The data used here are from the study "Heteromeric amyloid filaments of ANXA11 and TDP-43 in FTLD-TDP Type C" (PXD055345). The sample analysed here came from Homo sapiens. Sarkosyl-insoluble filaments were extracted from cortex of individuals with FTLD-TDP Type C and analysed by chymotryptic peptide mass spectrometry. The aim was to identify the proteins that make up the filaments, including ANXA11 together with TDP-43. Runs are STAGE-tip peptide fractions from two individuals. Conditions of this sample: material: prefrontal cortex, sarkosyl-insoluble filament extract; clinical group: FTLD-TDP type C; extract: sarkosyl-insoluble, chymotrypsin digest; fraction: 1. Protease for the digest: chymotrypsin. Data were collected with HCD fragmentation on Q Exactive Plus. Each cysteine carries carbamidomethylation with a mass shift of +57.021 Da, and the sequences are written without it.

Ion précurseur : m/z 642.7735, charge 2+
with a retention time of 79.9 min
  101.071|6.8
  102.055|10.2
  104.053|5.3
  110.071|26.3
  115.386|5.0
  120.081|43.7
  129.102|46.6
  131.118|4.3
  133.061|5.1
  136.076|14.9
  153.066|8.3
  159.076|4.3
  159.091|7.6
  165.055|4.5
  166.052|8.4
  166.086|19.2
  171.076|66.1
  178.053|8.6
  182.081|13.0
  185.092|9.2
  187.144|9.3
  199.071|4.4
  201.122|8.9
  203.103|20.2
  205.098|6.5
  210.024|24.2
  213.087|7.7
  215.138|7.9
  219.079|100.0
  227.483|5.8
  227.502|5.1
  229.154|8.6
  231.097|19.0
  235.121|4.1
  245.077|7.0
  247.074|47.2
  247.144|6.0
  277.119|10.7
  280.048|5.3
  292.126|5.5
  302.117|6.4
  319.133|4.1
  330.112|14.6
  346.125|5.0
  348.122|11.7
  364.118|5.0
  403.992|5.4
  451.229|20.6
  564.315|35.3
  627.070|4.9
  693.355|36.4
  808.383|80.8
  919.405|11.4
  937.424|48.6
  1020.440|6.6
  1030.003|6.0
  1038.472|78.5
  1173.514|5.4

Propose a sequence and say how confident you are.
DMTEDELREF
Estimated probability: 99%

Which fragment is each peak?
imm(E) 102.055; imm(M) 104.053; imm(F) 120.081; y1 166.086; internal TE-CO 203.103; internal TE-H2O 213.087; a2 219.079; internal TE 231.097; internal ED 245.077; b2 247.074; y2-H2O 277.119; b3-H2O 330.112; internal TED 346.125; b3 348.122; y3 451.229; y4 564.315; y5 693.355; y6 808.383; y7 937.424; y8 1038.472

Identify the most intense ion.
The identity of the m/z 219.079 peak is a2: the first 2 residues (DM), charge 1+, minus CO.

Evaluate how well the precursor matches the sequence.
The m/z calculates to 642.7743, so the error is -1.2 ppm.

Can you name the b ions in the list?
b2 and b3.